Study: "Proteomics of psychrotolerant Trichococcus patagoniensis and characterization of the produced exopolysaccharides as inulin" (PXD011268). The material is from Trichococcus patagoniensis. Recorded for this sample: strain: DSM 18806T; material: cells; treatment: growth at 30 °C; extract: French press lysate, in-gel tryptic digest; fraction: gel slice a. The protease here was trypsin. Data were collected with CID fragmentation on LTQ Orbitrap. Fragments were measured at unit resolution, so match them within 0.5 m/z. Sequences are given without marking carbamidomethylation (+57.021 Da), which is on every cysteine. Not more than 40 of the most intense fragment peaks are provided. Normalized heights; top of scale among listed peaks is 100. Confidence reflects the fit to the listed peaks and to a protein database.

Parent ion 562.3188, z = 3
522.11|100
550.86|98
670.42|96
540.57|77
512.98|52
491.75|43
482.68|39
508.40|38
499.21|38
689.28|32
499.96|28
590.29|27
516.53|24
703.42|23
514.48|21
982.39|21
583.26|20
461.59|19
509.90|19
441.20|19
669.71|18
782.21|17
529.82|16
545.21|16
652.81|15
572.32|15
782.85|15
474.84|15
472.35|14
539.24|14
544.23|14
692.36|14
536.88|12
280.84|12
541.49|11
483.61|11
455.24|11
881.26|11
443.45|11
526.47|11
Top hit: RQAVTNPNTISSIKR
Estimated probability: 90%
Formula: C70H125N25O23
Theoretical neutral mass: 1683.9380 Da
Precursor mass error: -2.0 ppm
Matched intensity: 32%
Cleavages seen: 5 of 14
From protein: Chaperone protein DnaK (dnaK, A0A2T5ILN3)
Position in protein: 55-69
Assignments:
| m/z | ion |
|---|---|
| 670.42 | b(6) |
| 491.75 | b(9)²⁺ |
| 482.68 | b(9)-H2O²⁺ |
| 508.40 | y(9)²⁺ |
| 590.29 | y(5) |
| 703.42 | y(6) |
| 982.39 | b(9) |
| 441.20 | b(8)²⁺ |
| 572.32 | y(5)-H2O |
| 539.24 | b(5)-NH3 or b(10)-H2O²⁺ |
| 455.24 | b(4) |
| 881.26 | b(8) |